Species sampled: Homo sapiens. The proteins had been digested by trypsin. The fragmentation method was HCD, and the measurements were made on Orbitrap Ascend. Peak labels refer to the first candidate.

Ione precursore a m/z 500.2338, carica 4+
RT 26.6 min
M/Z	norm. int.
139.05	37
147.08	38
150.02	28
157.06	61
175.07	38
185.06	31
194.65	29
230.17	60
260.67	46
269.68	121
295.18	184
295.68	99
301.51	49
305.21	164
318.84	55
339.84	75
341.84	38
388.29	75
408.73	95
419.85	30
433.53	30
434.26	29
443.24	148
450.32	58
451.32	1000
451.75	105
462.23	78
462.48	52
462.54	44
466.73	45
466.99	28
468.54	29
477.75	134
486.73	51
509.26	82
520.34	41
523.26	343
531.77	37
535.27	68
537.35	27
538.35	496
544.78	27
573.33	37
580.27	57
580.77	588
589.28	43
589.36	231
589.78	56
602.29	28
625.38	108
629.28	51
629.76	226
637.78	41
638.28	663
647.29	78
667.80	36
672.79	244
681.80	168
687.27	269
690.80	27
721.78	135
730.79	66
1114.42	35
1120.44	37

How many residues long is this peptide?
11 amino acid residues.

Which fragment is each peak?
- 147.08: int. SS-28
- 157.06: int. SS-18
- 175.07: int. SS
- 260.67: y2-18^2
- 269.68: y2^2
- 295.68: b2^2
- 305.21: intact tag
- 408.73: b4^2
- 434.26: b1
- 443.24: b5-98^2
- 451.32: y1
- 520.34: y2-18
- 523.26: b6-98^2
- 538.35: y2
- 573.33: b2-17
- 580.77: b7-98^2
- 625.38: y3
- 629.76: b7^2
- 638.28: b8-98^2
- 681.80: b9-98^2
- 687.27: b8^2
- 721.78: b9-18^2
- 730.79: b9^2

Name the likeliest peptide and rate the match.
[TMTpro]-ERPES[Phospho]C[Carbamidomethyl]DDSSK[TMTpro] (confident, 99%)

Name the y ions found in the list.
y1, y2 and y3.